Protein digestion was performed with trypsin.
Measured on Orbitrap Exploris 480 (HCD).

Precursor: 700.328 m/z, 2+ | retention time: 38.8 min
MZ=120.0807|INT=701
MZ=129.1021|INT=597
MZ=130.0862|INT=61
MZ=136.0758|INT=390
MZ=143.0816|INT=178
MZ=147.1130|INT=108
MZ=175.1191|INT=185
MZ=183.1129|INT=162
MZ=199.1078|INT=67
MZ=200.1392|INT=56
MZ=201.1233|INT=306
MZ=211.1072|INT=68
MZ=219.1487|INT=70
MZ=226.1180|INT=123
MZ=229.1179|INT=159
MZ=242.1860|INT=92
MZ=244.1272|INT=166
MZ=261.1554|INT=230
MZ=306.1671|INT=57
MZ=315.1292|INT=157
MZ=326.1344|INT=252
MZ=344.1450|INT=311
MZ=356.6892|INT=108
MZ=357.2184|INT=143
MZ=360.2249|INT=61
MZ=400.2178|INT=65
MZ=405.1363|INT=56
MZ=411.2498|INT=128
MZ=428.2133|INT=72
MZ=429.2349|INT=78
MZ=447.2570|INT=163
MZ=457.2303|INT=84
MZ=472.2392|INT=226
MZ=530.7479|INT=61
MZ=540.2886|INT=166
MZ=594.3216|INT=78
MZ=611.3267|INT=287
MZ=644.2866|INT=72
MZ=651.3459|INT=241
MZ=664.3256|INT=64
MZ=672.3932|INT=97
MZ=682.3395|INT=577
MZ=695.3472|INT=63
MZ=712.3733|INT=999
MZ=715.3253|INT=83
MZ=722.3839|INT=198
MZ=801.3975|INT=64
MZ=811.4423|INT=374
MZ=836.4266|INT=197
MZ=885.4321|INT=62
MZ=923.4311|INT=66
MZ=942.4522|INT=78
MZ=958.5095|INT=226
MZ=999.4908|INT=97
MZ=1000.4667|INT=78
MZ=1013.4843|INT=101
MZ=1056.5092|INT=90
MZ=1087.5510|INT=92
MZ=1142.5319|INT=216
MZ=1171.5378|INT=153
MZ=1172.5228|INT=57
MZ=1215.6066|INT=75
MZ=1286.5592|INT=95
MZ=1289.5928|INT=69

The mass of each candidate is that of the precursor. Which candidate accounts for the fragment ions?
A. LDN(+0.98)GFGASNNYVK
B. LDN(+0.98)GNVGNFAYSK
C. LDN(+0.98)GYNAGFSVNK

C fits best. The matched b and y ions number 7 for A, 8 for B and 14 for C.

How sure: 99%
Ions assigned:
147.1130 y1
261.1554 y2
360.2249 y3
447.2570 y4
594.3216 y5
651.3459 y6
722.3839 y7
836.4266 y8
999.4908 y9
1056.5092 y10
1171.5378 y11
1286.5592 y12
229.1179 b2
344.1450 b3
129.1021 y1-H2O
130.0862 y1-NH3
244.1272 y2-NH3
211.1072 b2-H2O
326.1344 b3-H2O
201.1233 a2
120.0807 imm F
136.0758 imm Y